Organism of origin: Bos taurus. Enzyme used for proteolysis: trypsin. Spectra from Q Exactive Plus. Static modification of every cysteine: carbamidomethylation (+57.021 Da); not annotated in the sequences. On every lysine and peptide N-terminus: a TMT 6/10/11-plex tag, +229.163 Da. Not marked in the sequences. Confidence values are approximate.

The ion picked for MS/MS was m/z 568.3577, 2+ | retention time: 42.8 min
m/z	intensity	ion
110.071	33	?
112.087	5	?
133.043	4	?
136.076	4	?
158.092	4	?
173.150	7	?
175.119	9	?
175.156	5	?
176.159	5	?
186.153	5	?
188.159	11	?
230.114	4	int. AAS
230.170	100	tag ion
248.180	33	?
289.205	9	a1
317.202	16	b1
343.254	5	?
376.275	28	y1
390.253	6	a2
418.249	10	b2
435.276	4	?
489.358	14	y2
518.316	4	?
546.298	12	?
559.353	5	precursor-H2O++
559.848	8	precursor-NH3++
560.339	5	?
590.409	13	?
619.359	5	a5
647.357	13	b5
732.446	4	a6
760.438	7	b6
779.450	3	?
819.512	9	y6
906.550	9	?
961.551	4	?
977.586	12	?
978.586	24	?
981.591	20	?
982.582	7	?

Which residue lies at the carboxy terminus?
Lysine (K)

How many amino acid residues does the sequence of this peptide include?
Peptide length = 7 residues.

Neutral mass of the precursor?
A neutral mass of 1134.701 Da follows from (m/z − 1.00728) × 2.

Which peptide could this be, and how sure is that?
STAASIK 90%

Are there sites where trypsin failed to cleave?
Missed cleavages: none.

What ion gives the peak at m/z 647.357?
The identity of the m/z 647.357 peak is b5: the first 5 residues (STAAS), charge 1+.

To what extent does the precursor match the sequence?
The m/z should be 568.3580 in theory, so the error is -0.5 ppm.